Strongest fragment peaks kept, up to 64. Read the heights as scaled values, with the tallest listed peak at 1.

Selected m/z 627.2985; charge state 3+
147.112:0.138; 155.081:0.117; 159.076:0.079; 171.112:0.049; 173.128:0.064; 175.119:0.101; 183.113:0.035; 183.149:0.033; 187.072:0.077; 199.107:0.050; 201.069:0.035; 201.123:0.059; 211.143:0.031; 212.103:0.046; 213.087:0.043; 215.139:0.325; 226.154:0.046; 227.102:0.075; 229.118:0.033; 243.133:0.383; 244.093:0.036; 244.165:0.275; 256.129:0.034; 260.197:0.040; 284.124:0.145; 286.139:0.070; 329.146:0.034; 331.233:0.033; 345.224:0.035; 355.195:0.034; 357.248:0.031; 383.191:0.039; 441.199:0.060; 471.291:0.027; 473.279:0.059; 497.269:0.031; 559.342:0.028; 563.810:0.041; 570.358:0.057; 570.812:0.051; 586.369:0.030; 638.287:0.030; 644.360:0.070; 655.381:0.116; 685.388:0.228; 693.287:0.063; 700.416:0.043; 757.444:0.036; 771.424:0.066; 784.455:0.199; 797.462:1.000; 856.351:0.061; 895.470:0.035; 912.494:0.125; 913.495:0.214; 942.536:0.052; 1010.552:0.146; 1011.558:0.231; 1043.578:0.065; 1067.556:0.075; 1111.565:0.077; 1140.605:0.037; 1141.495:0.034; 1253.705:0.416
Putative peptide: MNGTLDHPDQPDLDAIK, probable, 90%
Formula: C79H126N22O29S
Theoretical neutral mass: 1878.8782 Da
Precursor error: -2.4 ppm
From protein: CUGBP Elav-like family member 1 (CELF1, Q92879)
Residues: 1-17
Peak assignments:
147.112:0.138 <y1>; 155.081:0.117 <n/a>; 159.076:0.079 <n/a>; 171.112:0.049 <n/a>; 173.128:0.064 <n/a>; 175.119:0.101 <n/a>; 183.113:0.035 <n/a>; 183.149:0.033 <n/a>; 187.072:0.077 <n/a>; 199.107:0.050 <n/a>; 201.069:0.035 <n/a>; 201.123:0.059 <n/a>; 211.143:0.031 <n/a>; 212.103:0.046 <n/a>; 213.087:0.043 <n/a>; 215.139:0.325 <n/a>; 226.154:0.046 <n/a>; 227.102:0.075 <n/a>; 229.118:0.033 <n/a>; 243.133:0.383 <n/a>; 244.093:0.036 <n/a>; 244.165:0.275 <n/a>; 256.129:0.034 <n/a>; 260.197:0.040 <y2>; 284.124:0.145 <n/a>; 286.139:0.070 <n/a>; 329.146:0.034 <n/a>; 331.233:0.033 <y3>; 345.224:0.035 <n/a>; 355.195:0.034 <n/a>; 357.248:0.031 <n/a>; 383.191:0.039 <n/a>; 441.199:0.060 <n/a>; 471.291:0.027 <n/a>; 473.279:0.059 <n/a>; 497.269:0.031 <n/a>; 559.342:0.028 <y5>; 563.810:0.041 <n/a>; 570.358:0.057 <n/a>; 570.812:0.051 <n/a>; 586.369:0.030 <n/a>; 638.287:0.030 <n/a>; 644.360:0.070 <n/a>; 655.381:0.116 <n/a>; 685.388:0.228 <n/a>; 693.287:0.063 <n/a>; 700.416:0.043 <n/a>; 757.444:0.036 <n/a>; 771.424:0.066 <y7>; 784.455:0.199 <n/a>; 797.462:1.000 <n/a>; 856.351:0.061 <n/a>; 895.470:0.035 <n/a>; 912.494:0.125 <n/a>; 913.495:0.214 <n/a>; 942.536:0.052 <n/a>; 1010.552:0.146 <n/a>; 1011.558:0.231 <n/a>; 1043.578:0.065 <n/a>; 1067.556:0.075 <n/a>; 1111.565:0.077 <y10>; 1140.605:0.037 <n/a>; 1141.495:0.034 <n/a>; 1253.705:0.416 <n/a>

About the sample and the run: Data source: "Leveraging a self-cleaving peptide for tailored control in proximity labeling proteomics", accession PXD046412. Source species: Homo sapiens. Recorded for this sample: material: cells; extract: streptavidin pull-down of biotinylated proteins. The digesting enzyme was trypsin. Instrument used: Q Exactive HF. Note that fragments of known charge are reported as if singly charged.